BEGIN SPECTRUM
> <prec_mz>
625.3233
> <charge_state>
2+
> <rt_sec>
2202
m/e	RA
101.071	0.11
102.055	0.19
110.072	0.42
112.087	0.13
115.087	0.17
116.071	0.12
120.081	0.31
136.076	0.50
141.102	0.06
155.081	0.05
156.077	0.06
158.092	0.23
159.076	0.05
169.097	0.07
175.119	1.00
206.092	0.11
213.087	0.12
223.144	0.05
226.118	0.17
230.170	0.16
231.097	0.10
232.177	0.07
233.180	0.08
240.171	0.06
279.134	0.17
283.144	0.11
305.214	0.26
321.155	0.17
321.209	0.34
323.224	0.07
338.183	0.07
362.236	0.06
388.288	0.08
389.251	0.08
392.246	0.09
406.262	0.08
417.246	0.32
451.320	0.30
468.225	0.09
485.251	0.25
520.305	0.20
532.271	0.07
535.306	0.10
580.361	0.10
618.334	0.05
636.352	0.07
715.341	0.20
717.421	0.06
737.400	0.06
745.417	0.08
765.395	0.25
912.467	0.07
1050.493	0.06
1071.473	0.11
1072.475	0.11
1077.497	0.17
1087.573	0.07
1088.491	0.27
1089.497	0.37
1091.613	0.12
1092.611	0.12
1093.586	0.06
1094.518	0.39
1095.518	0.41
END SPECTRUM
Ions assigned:
| m/z | ion |
|---|---|
| 175.119 | y1 +R |
| 338.183 | y2 +Y |
| 485.251 | y3 +F |
| 715.341 | y5 +TE |
| 406.262 | b1 +(tmtpro)-T |
| 535.306 | b2 +E |
| 636.352 | b3 +T |
| 765.395 | b4 +E |
| 912.467 | b5 +F |
| 158.092 | y1-NH3 |
| 321.155 | y2-NH3 |
| 468.225 | y3-NH3 |
| 737.400 | a4 |
| 102.055 | Imm-E |
| 112.087 | Imm-R-NH3 |
| 120.081 | Imm-F |
| 136.076 | Imm-Y |
| 305.214 | intact tag |
Proposed peptide: (tmtpro)-TETEFYR
How sure: firm
Other possibilities: -
PTMs: a TMTpro tag on the N-terminus | Formula: C50[13C]7H85N11[15N]2O18 | Calculated monoisotopic mass: 1248.6311 Da | Error: +0.8 ppm | Protein match: Beta-mannosidase (MANBA, O00462) | Taxon: Homo sapiens | Observed mass: 1248.632 Da

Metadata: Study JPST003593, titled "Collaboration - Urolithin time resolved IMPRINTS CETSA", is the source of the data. The sample originates from Homo sapiens. Sample details: strain: HEK293; material: cells; fraction: 2. Proteins were subjected to digestion with trypsin. Data were collected with HCD fragmentation on Q Exactive.